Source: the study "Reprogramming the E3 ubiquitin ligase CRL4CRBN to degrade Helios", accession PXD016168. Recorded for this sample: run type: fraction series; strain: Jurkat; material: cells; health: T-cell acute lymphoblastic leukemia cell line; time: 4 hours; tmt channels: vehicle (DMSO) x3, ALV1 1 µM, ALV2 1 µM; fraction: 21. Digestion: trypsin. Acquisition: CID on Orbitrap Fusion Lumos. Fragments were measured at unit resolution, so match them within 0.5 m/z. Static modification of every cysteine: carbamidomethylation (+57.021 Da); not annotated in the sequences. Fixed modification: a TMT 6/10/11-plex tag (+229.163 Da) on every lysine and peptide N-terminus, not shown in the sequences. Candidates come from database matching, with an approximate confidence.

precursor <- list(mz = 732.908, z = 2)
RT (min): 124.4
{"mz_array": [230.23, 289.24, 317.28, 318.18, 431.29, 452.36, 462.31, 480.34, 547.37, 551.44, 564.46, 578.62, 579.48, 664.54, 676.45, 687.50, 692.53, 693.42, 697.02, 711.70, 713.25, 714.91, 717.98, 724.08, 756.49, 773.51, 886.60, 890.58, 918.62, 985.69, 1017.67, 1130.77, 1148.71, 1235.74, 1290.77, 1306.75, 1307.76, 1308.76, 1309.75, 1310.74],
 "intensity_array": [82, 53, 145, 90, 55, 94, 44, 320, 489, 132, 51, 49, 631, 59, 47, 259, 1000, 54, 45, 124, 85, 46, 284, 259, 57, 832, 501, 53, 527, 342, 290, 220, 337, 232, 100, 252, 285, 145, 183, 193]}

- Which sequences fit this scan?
  1. SYVLPEVICR | very strong, 99%

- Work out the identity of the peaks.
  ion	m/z
a1	289.24
b1	317.28
y3-NH3	431.29
a2	452.36
b2-H2O	462.31
b2	480.34
y4	547.37
a3	551.44
b3	579.48
a4	664.54
y5	676.45
b4	692.53
b4 isotope	693.42
p-H2O^2+	724.08
y6-NH3	756.49
y6	773.51
y7	886.60
a6	890.58
b6	918.62
y8	985.69
b7	1017.67
b8	1130.77
y9	1148.71
b9	1290.77

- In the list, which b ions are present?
  b1, b2, b3, b4, b6, b7, b8 and b9.